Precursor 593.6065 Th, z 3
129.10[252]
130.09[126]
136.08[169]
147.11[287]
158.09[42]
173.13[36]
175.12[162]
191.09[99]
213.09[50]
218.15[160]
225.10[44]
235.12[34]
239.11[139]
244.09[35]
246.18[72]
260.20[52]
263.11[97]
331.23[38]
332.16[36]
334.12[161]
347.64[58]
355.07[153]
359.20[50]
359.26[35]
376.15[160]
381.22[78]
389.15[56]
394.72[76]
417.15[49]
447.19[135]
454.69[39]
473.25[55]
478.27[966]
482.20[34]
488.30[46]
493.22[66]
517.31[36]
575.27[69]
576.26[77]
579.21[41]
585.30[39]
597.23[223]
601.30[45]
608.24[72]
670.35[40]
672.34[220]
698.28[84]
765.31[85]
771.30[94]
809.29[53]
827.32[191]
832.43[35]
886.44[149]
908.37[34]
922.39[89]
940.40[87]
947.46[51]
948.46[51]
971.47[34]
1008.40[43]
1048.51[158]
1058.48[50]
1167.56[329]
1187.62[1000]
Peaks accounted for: {"y_1": 175.12, "y_3": 359.20, "y_4": 473.25, "y_5": 601.30, "y_6": 672.34, "y_8": 886.44, "b_2": 225.10, "b_5": 482.20, "b_6": 597.23, "b_7^2": 347.64, "b_8": 765.31, "b_9^2": 447.19, "b_10": 1008.40, "y_1-NH3": 158.09, "b_6-H2O": 579.21}
Interpretation: SHAADDPAQDVAQNPSR
ID confidence: 99%
PTMs: none | Share of listed intensity explained: 18% | Taxon: Streptomyces rimosus | Residues the ladder does not order: S1-H2, A3-D5, P15-S16

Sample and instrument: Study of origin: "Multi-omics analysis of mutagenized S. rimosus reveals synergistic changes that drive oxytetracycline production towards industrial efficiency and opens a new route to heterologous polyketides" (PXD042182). The sample was taken from Streptomyces rimosus subsp. rimosus. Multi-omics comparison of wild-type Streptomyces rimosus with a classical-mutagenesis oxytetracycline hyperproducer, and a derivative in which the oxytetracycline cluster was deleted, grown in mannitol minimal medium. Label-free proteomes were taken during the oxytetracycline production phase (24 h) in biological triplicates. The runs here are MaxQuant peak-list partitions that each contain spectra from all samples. The sample: material: cells. Enzyme used for proteolysis: trypsin. The instrument was Q Exactive HF. Multiply charged fragments may be listed at their singly charged m/z, since the data were charge-deconvoluted.